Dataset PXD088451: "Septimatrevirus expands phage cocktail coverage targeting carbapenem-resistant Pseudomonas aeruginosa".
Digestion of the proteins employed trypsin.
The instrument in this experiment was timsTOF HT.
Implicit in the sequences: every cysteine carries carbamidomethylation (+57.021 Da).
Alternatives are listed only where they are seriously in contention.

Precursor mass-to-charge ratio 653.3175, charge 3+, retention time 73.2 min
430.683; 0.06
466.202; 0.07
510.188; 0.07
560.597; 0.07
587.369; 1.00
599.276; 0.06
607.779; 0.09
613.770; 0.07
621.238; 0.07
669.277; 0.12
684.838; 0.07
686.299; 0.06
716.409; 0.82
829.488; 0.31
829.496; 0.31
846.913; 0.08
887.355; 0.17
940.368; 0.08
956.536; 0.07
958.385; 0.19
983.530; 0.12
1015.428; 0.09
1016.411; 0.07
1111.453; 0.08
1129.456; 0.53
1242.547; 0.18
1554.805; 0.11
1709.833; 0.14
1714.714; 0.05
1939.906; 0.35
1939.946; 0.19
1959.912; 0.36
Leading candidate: FTEHENEAGNLEWLIR
Match confidence: 0.90
Bonds covered: 7 of 15
Order not fixed by the main ion series: F1-T2, E3-E7, W13-R16
Labelled peaks: y4 at 587.369; b12++ at 686.299; y5 at 716.409; y6 at 829.496; y14-NH3++ at 846.913; b7 at 887.355; b8-H2O at 940.368; b8 at 958.385; y8-NH3 at 983.530; b9 at 1015.428; b10-H2O at 1111.453; b10 at 1129.456; b11 at 1242.547; y14 at 1709.833